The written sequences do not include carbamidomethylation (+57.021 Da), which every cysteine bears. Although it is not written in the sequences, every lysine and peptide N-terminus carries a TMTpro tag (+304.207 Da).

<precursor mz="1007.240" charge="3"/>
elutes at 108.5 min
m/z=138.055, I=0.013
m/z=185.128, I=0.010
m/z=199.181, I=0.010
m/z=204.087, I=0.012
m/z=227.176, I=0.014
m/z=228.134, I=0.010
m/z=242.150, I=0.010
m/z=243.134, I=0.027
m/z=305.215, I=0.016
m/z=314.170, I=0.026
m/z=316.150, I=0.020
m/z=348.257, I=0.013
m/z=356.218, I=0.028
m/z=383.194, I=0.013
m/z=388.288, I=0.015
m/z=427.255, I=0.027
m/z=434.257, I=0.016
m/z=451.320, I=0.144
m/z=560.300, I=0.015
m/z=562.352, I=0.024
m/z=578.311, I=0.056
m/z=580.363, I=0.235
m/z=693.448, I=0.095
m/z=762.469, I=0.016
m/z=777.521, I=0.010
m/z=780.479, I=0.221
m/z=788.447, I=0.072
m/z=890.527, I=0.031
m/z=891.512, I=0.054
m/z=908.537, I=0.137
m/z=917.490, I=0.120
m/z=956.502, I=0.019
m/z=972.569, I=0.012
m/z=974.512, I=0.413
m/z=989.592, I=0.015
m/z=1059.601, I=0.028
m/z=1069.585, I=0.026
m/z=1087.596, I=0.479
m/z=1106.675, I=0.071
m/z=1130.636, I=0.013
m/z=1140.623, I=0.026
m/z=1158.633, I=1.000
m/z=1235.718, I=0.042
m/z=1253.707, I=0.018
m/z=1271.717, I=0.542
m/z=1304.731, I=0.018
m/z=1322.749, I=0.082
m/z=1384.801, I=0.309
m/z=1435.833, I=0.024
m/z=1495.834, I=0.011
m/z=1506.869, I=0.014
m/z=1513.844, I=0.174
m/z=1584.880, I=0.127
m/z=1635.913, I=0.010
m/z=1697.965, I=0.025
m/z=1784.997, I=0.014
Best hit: EGSPLEGLALLEALSEVVQSIEK - very high
Formula: C122[13C]14H229N27[15N]4O44
Backbone bonds with an ion: 19 of 22
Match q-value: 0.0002
Precursor neutral mass: 3018.698 Da
Interpreted peaks: 451.320 = y1 | 580.363 = y2 | 693.448 = y3 | 780.479 = y4 | 908.537 = y5 | 1106.675 = y7 | 1235.718 = y8 | 1322.749 = y9 | 1435.833 = y10 | 1506.869 = y11 | 1635.913 = y12 | 434.257 = b1 | 578.311 = b3 | 788.447 = b5 | 917.490 = b6 | 974.512 = b7 | 1087.596 = b8 | 1158.633 = b9 | 1271.717 = b10 | 1384.801 = b11 | 1513.844 = b12 | 1584.880 = b13 | 1697.965 = b14 | 1784.997 = b15 | 562.352 = y2-H2O | 762.469 = y4-H2O | 890.527 = y5-H2O | 891.512 = y5-NH3 | 989.592 = y6-H2O | 1304.731 = y9-H2O | 560.300 = b3-H2O | 956.502 = b7-H2O | 1069.585 = b8-H2O | 1140.623 = b9-H2O | 1253.707 = b10-H2O | 1495.834 = b12-H2O | 1059.601 = a8 | 1130.636 = a9 | 185.128 = int. LA | 199.181 = int. LL-CO | 227.176 = int. LL | 228.134 = int. VQ | 242.150 = int. GLA | 243.134 = int. LE | 314.170 = int. LEA | 316.150 = int. SEV | 356.218 = int. LLE | 427.255 = int. ALLE | 305.215 = intact tag

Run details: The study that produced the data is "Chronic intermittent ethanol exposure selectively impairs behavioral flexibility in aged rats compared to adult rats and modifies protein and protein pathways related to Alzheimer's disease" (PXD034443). Species sampled: Rattus norvegicus. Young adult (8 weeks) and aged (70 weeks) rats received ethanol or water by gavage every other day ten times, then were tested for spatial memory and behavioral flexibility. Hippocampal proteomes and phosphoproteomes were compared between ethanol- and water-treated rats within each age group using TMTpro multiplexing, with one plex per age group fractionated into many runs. Experimental condition: material: hippocampus; time: aged (70 weeks old at start); tmt mix: ethanol gavage and water gavage rats; fraction: 11. enzyme=trypsin. The mass spectrometer used for acquisition was Q Exactive HF.